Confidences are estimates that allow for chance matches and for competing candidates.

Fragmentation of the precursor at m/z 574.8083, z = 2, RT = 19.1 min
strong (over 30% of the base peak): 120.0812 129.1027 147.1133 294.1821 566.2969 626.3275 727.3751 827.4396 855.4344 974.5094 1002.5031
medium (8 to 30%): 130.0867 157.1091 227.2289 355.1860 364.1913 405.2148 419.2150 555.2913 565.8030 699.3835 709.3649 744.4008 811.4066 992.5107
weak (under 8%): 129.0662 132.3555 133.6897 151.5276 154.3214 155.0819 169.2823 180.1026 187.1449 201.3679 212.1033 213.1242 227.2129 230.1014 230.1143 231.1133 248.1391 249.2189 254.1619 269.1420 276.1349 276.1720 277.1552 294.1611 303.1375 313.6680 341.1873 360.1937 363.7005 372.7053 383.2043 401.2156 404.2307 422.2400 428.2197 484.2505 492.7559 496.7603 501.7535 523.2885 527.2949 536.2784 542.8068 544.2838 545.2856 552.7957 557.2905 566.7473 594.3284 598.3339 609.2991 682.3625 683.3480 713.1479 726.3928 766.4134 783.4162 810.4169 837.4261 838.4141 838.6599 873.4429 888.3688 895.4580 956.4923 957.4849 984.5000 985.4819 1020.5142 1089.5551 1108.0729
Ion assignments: 147.1133 y1 +K, 294.1821 y2 +F, 422.2400 y3 +Q, 523.2885 y4 +T, 594.3284 y5 +A, 766.4134 y7 +TA, 895.4580 y8 +E, 992.5107 y9 +P, 496.7603 y9^2, 254.1619 b2 +RP, 383.2043 b3 +E, 484.2505 b4 +T, 555.2913 b5 +A, 626.3275 b6 +A, 313.6680 b6^2, 727.3751 b7 +T, 364.1913 b7^2, 855.4344 b8 +Q, 428.2197 b8^2, 1002.5031 b9 +F, 501.7535 b9^2, 129.1027 y1-18, 130.0867 y1-17, 276.1720 y2-18, 277.1552 y2-17, 404.2307 y3-18, 405.2148 y3-17, 974.5094 y9-18, 269.1420 b5-18^2, 609.2991 b6-17, 709.3649 b7-18, 355.1860 b7-18^2, 837.4261 b8-18, 838.4141 b8-17, 419.2150 b8-18^2, 984.5000 b9-18, 985.4819 b9-17, 492.7559 b9-18^2, 527.2949 a5, 598.3339 a6, 699.3835 a7, 827.4396 a8, 565.8030 p-18^2, 566.2969 p-17^2, 212.1033 int(TQ-18), 230.1143 int(TQ), 248.1391 int(QF-28), 276.1349 int(QF), 120.0812 F immonium
Plausible peptides:
* RPETAATQFK (firm)
Modifications: none | Formula: C50H81N15O16 | Monoisotopic mass: 1147.5986 Da | Share of listed intensity explained: 82% | Bonds covered: 9 of 9 | Precursor neutral mass: 1147.602 Da | Order not fixed by the main ion series: none

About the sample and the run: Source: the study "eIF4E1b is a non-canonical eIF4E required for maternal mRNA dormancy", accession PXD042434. Sample: Danio rerio. Digestion was done with trypsin. These are HCD spectra.